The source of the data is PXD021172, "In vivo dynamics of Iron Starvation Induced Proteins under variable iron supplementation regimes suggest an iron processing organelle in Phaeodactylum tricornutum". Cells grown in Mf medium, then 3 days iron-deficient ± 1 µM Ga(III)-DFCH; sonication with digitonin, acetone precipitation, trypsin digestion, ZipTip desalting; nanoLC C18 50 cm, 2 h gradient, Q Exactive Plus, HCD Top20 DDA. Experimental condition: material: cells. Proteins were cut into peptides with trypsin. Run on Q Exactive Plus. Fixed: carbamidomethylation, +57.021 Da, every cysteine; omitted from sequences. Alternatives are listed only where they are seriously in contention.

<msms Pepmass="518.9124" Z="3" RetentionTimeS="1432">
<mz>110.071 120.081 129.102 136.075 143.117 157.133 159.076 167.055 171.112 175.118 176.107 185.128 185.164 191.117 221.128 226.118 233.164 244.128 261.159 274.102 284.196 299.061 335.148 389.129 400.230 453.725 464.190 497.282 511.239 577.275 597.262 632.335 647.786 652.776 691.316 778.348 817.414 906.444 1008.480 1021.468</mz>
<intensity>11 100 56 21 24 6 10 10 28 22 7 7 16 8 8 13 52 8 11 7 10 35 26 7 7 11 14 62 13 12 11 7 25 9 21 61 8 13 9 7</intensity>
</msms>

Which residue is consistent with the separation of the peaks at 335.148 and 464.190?
Between the peaks lies a gap of 129.042, matching glutamate (E), for which the residue mass is 129.043.

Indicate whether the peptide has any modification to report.
No, none.

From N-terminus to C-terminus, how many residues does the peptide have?
It has 13 residues.

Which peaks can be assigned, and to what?
175.118 [y1] | 335.148 [y2] | 464.190 [y3] | 577.275 [y4] | 691.316 [y5] | 778.348 [y6] | 906.444 [y7] | 453.725 [y7^2] | 1021.468 [y8] | 511.239 [y8^2] | 597.262 [y10^2] | 647.786 [y11^2] | 261.159 [b2] | 233.164 [a2] | 159.076 [internal TG] | 244.128 [internal DK] | 274.102 [internal TGD] | 389.129 [internal TGDD] | 120.081 [F immonium]

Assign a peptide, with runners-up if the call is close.
IFTGDDKSNLECR [99%]